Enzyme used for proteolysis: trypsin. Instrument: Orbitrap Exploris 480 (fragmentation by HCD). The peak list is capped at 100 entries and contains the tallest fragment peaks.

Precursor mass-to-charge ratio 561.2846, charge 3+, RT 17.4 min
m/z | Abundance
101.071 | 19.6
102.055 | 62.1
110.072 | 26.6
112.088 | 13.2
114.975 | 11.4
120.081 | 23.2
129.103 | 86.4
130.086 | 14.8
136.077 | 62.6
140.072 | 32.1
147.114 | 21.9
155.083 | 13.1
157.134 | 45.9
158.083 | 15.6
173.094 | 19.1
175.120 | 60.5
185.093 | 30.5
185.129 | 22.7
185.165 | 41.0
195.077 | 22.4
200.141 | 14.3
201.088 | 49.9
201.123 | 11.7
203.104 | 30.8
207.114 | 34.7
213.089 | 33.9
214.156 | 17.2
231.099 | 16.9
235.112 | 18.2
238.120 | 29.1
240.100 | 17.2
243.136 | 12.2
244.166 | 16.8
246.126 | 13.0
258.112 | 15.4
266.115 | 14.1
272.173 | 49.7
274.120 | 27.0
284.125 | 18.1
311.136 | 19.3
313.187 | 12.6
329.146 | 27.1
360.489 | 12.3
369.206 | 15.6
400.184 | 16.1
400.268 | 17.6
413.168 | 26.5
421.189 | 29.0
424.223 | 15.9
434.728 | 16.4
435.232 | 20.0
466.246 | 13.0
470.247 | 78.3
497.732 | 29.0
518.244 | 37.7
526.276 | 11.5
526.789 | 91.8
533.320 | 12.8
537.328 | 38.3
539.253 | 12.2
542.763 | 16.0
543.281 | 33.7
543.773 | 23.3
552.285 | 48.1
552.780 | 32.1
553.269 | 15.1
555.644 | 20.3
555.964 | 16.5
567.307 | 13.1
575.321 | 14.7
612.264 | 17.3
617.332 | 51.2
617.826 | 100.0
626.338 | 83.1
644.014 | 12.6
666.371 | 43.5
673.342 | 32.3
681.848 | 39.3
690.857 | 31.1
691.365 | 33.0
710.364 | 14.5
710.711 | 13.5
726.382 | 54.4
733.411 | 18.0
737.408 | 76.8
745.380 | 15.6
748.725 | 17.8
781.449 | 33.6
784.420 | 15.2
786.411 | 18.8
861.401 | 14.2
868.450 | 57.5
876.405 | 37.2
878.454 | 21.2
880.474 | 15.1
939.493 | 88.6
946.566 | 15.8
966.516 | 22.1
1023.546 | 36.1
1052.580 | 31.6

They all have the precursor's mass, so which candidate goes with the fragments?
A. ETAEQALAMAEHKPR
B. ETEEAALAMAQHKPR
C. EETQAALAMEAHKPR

A, peptide ETAEQALAMAEHKPR. Totals of matched b and y ions: 17 for A, 6 for B and 12 for C.

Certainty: almost certain
Annotation: 101.071 imm(Q), 102.055 a1, 110.072 imm(H), 112.088 imm(R-NH3), 155.083 internal TA-H2O, 157.134 internal AL-CO, 173.094 internal TA, 175.120 y1, 185.129 internal AL, 201.088 internal AE, 203.104 a2, 213.089 b2-H2O, 231.099 b2, 240.100 internal EQ-H2O, 258.112 internal EQ, 272.173 y2, 284.125 b3-H2O, 311.136 internal AEQ-H2O, 313.187 internal QAL, 329.146 internal AEQ, 369.206 y6++, 400.184 internal AEQA, 400.268 y3, 413.168 b4-H2O, 434.728 y7++, 466.246 internal AEHK, 470.247 y8++, 526.789 y9++, 537.328 y4, 612.264 b6-H2O, 617.332 y11-H2O++, 617.826 y11-NH3++, 626.338 y11++, 666.371 y5, 681.848 y12-H2O++, 690.857 y12++, 691.365 y12++ 13C, 726.382 y13++, 737.408 y6, 868.450 y7, 939.493 y8, 1052.580 y9